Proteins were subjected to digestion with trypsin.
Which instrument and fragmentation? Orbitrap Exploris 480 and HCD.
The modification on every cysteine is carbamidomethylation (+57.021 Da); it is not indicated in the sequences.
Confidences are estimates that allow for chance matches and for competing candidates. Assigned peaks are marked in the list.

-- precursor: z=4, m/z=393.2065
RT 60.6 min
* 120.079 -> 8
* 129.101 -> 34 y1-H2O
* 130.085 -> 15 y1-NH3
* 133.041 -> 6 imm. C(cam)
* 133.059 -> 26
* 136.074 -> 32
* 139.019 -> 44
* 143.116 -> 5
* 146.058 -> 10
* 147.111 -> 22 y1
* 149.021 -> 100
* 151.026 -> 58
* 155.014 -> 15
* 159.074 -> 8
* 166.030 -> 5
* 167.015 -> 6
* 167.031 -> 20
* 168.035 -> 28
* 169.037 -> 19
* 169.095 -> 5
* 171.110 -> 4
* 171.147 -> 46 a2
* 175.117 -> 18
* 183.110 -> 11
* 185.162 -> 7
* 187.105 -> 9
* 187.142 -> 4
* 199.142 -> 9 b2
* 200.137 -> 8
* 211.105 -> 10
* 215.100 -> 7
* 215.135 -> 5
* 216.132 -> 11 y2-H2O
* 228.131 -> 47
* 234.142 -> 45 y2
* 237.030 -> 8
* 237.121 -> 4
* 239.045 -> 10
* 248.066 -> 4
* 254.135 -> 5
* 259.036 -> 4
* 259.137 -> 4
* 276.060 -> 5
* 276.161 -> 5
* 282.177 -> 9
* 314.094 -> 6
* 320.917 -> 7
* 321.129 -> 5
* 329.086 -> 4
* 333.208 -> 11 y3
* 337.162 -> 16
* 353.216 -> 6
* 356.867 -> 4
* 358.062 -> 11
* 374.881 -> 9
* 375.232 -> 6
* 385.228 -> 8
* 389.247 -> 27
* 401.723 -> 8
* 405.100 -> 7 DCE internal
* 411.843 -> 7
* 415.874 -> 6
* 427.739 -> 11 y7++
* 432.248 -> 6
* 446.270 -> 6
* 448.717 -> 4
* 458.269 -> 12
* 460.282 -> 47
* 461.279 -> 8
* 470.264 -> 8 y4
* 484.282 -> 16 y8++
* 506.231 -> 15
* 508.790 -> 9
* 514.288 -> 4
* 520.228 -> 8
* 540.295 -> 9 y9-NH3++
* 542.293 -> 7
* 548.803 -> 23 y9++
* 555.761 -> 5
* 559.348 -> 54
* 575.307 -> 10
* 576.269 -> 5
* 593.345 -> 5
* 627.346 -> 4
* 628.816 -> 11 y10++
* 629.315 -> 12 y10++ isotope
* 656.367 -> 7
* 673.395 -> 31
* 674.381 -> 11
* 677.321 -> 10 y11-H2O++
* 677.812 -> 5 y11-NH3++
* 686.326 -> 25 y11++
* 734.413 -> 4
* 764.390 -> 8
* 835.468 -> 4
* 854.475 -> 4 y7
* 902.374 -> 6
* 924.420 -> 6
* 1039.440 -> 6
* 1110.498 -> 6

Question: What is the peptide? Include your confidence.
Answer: VVDCEIIRDHVSK 99%